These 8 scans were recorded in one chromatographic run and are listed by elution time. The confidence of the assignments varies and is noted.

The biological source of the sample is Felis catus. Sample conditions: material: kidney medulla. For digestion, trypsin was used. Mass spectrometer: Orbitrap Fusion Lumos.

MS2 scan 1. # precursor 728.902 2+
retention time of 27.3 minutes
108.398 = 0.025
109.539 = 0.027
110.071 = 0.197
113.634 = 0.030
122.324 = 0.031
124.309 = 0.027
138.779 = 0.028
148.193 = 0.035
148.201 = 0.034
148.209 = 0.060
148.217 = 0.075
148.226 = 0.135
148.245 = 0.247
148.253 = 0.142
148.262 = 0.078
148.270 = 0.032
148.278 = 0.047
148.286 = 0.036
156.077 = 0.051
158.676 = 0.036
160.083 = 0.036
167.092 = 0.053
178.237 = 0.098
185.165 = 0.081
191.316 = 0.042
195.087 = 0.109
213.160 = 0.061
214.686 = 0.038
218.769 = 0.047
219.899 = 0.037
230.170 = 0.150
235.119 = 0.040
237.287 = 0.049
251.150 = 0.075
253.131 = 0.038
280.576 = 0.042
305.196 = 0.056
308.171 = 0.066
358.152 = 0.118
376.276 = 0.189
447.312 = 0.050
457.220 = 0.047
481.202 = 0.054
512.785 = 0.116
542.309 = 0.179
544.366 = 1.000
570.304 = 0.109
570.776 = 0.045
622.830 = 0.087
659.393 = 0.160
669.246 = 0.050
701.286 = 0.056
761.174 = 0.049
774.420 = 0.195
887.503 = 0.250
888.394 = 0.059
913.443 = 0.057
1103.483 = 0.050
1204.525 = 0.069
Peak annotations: 376.28: y(1) | 447.31: y(2) | 544.37: y(3) | 659.39: y(4) | 774.42: y(5) | 887.50: y(6) | 512.79: y(7)++ | 622.83: y(9)++ | 213.16: b(2) | 570.30: b(5) | 913.44: b(8) | 457.22: b(8)++ | 185.17: a(2) | 542.31: a(5) | 167.09: internal GH-CO | 195.09: internal GH | 251.15: internal HL | 308.17: internal GHL | 358.15: internal YGH | 481.20: internal HLDD | 110.07: immonium H | 230.17: cleaved tag
Rank 1: IVYGHLDDPAK(tmt)
How sure: 0.99
Source protein: Aconitate hydratase, mitochondrial (ACO2, A0ABI8ADN6)
Residues: 76-86

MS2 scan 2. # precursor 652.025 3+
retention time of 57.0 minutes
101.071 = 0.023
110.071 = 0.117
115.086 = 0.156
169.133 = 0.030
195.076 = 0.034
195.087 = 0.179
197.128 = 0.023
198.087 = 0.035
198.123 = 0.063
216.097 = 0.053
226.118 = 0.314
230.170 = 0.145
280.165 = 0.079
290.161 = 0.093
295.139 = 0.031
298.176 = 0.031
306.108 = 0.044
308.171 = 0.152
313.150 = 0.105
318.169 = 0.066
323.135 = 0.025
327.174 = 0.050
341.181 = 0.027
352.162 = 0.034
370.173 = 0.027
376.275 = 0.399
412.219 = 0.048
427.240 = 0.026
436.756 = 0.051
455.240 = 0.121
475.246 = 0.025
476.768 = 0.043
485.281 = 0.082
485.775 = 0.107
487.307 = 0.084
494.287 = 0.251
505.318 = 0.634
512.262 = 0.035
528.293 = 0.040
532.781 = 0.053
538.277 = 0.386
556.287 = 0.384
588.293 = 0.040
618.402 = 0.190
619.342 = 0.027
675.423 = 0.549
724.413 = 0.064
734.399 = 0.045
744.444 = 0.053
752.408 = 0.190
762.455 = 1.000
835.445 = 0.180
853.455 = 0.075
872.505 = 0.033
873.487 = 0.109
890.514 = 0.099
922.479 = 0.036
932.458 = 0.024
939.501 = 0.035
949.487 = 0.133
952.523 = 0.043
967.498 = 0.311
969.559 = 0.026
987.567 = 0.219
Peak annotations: 376.28: y(1) | 505.32: y(2) | 618.40: y(3) | 675.42: y(4) | 762.46: y(5) | 890.51: y(6) | 987.57: y(7) | 494.29: y(7)++ | 195.09: b(2) | 308.17: b(3) | 455.24: b(4) | 556.29: b(5) | 327.17: b(6)++ | 752.41: b(7) | 853.46: b(8) | 967.50: b(9) | 532.78: b(10)++ | 487.31: y(2)-H2O | 744.44: y(5)-H2O | 872.51: y(6)-H2O | 873.49: y(6)-NH3 | 436.76: y(6)-H2O++ | 969.56: y(7)-H2O | 485.28: y(7)-H2O++ | 485.78: y(7)-NH3++ | 290.16: b(3)-H2O | 538.28: b(5)-H2O | 318.17: b(6)-H2O++ | 734.40: b(7)-H2O | 835.45: b(8)-H2O | 949.49: b(9)-H2O | 475.25: b(9)-H2O++ | 588.29: b(11)-NH3++ | 528.29: a(5) | 724.41: a(7) | 939.50: a(9) | 169.13: internal PV-CO | 197.13: internal PV | 198.09: internal TN-H2O | 198.12: internal PQ-CO | 216.10: internal TN | 226.12: internal PQ | 280.17: internal TPV-H2O | 295.14: internal TNP-H2O | 298.18: internal TPV | 313.15: internal TNP | 370.17: internal PQSG | 412.22: internal PVTN | 101.07: immonium Q | 110.07: immonium H | 230.17: cleaved tag
Rank 1: HGIFTPVTNPQSGLEK(tmt)
How sure: 0.99
Source protein: Plasminogen (PLG, A0ABI7ZLQ3)
Residues: 515-530

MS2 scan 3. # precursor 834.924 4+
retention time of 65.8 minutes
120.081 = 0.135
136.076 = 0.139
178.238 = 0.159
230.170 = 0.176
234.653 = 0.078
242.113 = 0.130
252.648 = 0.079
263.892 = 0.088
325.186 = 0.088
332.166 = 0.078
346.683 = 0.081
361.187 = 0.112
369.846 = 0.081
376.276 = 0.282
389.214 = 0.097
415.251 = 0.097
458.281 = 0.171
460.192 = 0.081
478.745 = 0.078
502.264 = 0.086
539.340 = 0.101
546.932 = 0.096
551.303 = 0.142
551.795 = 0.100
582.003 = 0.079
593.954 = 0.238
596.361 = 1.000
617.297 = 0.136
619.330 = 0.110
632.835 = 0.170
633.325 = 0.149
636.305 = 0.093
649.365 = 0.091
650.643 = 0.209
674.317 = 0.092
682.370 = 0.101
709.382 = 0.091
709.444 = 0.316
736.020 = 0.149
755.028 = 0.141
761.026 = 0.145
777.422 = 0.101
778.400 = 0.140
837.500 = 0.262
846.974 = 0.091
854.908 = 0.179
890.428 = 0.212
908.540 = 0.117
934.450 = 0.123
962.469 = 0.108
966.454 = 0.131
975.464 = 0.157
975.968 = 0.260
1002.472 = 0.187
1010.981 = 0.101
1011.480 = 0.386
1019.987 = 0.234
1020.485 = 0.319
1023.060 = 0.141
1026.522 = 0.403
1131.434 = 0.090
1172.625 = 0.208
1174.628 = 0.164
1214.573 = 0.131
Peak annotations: 376.28: y(1) | 539.34: y(2) | 596.36: y(3) | 709.44: y(4) | 837.50: y(6) | 908.54: y(7) | 458.28: b(2) | 854.91: b(15)++ | 890.43: b(16)++ | 593.95: b(16)+++ | 1019.99: b(19)++ | 975.46: b(18)-H2O++ | 1010.98: b(19)-H2O++ | 1011.48: b(19)-NH3++ | 242.11: internal PSG | 120.08: immonium F | 136.08: immonium Y | 230.17: cleaved tag | 975.97: b(18)-H2O++ M+1 | 1020.49: b(19)++ M+1
Rank 1: (tmt)-IDSDGGVSTNHTSHAASTAPSGFAGAIGYK(tmt) isolated at M+2
How sure: 0.90
Source protein: Hydroxysteroid 17-beta dehydrogenase 4 (HSD17B4, A0ABI7YI61)
Residues: 331-360

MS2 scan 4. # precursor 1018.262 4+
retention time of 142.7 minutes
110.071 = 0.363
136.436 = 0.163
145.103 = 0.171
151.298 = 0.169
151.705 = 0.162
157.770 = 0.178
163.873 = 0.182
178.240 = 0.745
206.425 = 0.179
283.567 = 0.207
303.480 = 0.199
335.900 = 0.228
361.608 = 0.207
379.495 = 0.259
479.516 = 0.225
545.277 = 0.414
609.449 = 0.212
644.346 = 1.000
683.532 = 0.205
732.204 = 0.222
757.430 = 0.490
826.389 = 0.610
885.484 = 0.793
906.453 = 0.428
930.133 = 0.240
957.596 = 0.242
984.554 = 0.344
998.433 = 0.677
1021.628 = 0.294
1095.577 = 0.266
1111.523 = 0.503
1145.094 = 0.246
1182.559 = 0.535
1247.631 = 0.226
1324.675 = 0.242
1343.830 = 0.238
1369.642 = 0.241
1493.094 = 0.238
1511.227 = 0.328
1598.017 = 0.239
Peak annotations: 826.39: y(7) | 998.43: y(9) | 1111.52: y(10) | 1182.56: y(11) | 545.28: b(3) | 644.35: b(4) | 757.43: b(5) | 885.48: b(6) | 984.55: b(7) | 110.07: immonium H
Rank 1: (tmt)-GEEVLQVPM(ox)SSTSPDRVFFHLNAVALGDGGLYTC(cam)R isolated at M+2
How sure: 0.75
Not ruled out: (tmt)-GEEVLQVPMSSTSP(ox)DRVFFHLNAVALGDGGLYTC(cam)R isolated at M+2 (confidence 0.10)
The doubt is over which residue is modified.
Source protein: Ig-like domain-containing protein (A1BG, A0ABI8APP3)
Residues: 250-284

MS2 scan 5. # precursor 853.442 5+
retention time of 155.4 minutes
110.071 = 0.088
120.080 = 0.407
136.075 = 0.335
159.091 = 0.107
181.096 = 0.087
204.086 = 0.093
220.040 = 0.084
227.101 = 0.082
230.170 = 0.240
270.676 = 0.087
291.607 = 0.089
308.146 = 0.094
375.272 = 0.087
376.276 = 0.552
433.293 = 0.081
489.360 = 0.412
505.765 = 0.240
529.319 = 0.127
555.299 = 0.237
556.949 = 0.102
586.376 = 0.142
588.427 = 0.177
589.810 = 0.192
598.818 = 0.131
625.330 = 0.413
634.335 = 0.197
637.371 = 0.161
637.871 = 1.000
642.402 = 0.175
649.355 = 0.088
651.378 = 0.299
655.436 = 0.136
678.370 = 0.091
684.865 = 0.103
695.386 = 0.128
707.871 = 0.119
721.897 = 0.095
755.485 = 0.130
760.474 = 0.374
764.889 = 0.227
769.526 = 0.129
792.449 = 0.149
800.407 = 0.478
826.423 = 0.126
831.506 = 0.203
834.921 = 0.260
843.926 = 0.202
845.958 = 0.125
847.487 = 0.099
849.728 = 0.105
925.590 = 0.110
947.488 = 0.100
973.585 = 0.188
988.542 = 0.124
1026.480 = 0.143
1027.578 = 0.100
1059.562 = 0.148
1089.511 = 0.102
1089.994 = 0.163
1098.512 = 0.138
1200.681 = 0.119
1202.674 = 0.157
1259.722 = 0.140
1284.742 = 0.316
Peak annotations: 376.28: y(1) | 489.36: y(2) | 588.43: y(3) | 760.47: y(5) | 831.51: y(6) | 973.59: y(8) | 1259.72: y(11) | 651.38: b(4) | 505.77: b(7)++ | 555.30: b(8)++ | 598.82: b(9)++ | 634.34: b(10)++ | 707.87: b(11)++ | 764.89: b(12)++ | 800.41: b(13)++ | 843.93: b(14)++ | 1026.48: b(17)++ | 1098.51: b(19)++ | 589.81: b(9)-H2O++ | 625.33: b(10)-H2O++ | 834.92: b(14)-H2O++ | 1089.51: b(19)-H2O++ | 1089.99: b(19)-NH3++ | 110.07: immonium H | 120.08: immonium F | 136.08: immonium Y | 230.17: cleaved tag
Rank 1: (tmt)-GVHQPFDVSAFNASYSDSGLFGIYTISQAAAAGDVIK(tmt) isolated at M+1
How sure: 0.99
Source protein: Ubiquinol-cytochrome c reductase core protein 2 (UQCRC2, A0ABI7YQ76)
Residues: 316-352

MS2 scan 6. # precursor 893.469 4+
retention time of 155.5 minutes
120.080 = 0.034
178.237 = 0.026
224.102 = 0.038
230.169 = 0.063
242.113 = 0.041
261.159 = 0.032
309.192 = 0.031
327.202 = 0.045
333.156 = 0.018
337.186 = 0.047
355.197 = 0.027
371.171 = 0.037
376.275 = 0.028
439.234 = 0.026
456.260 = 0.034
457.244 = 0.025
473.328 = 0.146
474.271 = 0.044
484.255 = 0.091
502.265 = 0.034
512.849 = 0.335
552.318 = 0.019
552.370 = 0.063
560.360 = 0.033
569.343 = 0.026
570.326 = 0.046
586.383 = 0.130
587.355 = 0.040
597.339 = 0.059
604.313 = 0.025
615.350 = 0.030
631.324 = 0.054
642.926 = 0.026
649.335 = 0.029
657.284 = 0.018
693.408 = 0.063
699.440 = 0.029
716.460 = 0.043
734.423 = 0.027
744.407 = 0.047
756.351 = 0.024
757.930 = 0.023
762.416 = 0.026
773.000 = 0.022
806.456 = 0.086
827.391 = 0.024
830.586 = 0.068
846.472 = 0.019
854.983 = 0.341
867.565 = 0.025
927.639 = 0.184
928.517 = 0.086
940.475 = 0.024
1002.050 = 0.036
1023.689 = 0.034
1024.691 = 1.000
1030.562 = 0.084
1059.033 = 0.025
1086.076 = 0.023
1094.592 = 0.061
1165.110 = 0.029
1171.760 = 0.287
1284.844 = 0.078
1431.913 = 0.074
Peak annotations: 376.28: y(1) | 560.36: y(3) | 693.41: y(10)++ | 757.93: y(11)++ | 806.46: y(12)++ | 854.98: y(13)++ | 570.33: y(13)+++ | 928.52: y(14)++ | 1002.05: y(15)++ | 1030.56: y(16)++ | 1094.59: y(17)++ | 657.28: b(7) | 756.35: b(8) | 827.39: b(9) | 940.48: b(10) | 846.47: y(13)-NH3++ | 1086.08: y(17)-NH3++ | 333.16: internal QGF | 371.17: internal WSP | 120.08: immonium F | 230.17: cleaved tag
Rank 1: TSDPAGQVAIAC(cam)LVQGFFPPEPVRVTWSPSK(tmt)
How sure: 0.90

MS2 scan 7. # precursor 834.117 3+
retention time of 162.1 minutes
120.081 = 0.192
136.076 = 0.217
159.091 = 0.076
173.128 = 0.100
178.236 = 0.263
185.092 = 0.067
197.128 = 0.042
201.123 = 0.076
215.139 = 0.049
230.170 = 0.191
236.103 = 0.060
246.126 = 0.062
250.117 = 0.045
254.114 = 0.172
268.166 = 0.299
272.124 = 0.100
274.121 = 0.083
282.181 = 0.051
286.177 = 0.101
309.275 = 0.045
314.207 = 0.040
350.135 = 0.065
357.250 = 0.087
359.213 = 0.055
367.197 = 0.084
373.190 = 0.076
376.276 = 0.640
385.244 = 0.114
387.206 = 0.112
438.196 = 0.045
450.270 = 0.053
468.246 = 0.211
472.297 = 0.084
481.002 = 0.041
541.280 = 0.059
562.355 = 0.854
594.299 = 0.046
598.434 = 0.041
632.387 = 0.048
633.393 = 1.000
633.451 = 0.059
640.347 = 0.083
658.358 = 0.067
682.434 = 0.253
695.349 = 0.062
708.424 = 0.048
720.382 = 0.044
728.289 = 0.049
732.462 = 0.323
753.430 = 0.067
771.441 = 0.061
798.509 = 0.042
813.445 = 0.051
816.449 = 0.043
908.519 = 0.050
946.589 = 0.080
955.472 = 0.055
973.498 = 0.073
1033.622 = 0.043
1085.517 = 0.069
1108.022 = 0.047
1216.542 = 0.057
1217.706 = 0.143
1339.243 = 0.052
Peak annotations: 376.28: y(1) | 562.36: y(2) | 633.39: y(3) | 732.46: y(4) | 946.59: y(6) | 1033.62: y(7) | 1217.71: y(9) | 286.18: b(3) | 385.24: b(4) | 658.36: b(6) | 771.44: b(7) | 973.50: b(9) | 268.17: b(3)-H2O | 640.35: b(6)-H2O | 753.43: b(7)-H2O | 357.25: a(4) | 173.13: internal IS-CO | 185.09: internal PS | 197.13: internal TL-H2O | 201.12: internal IS | 215.14: internal TL | 246.13: internal C(cam)L-CO | 254.11: internal PSS-H2O | 272.12: internal PSS | 274.12: internal C(cam)L | 314.21: internal TLV | 350.14: internal SDF | 373.19: internal LVC(cam) | 387.21: internal C(cam)LI | 120.08: immonium F | 136.08: immonium Y | 159.09: immonium W | 230.17: cleaved tag
Rank 1: ATLVC(cam)LISDFYPSSLTVAWK(tmt)
How sure: 0.99

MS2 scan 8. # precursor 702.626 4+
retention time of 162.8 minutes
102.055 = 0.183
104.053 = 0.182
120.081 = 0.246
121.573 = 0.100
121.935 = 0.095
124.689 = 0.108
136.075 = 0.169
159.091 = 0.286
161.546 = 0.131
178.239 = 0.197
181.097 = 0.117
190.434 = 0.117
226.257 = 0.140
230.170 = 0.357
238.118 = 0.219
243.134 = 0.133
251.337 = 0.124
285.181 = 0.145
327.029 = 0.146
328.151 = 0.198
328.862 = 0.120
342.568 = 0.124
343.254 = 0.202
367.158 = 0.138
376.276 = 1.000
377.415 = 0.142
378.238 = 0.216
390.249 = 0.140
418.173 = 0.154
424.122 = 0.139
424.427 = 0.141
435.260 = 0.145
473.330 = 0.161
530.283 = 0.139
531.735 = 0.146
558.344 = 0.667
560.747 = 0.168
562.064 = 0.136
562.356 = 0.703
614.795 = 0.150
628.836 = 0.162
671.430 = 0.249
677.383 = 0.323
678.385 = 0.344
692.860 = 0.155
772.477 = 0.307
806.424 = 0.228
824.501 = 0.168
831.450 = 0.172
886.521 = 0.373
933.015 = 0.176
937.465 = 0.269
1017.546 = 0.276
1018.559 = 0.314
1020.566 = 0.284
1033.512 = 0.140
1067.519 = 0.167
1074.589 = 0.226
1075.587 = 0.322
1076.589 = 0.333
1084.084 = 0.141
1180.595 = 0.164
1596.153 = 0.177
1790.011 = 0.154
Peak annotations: 376.28: y(1) | 562.36: y(2) | 677.38: y(3) | 806.42: y(4) | 937.47: y(5) | 343.25: b(1) | 558.34: b(3) | 671.43: b(4) | 772.48: b(5) | 886.52: b(6) | 1074.59: b(8) | 1180.60: y(18)-NH3++ | 328.15: internal PTE | 102.06: immonium E | 104.05: immonium M | 159.09: immonium W | 230.17: cleaved tag | 678.39: y(3) M+1 | 1075.59: b(8) M+1 | 1076.59: b(8) M+2
Rank 1: (tmt)-ISQLTNMGPTELLIEMEDWK(tmt) isolated at M+1
How sure: 0.99
Source protein: Fibrinogen beta chain (FGB, A0ABI7Z0Z5)
Residues: 369-388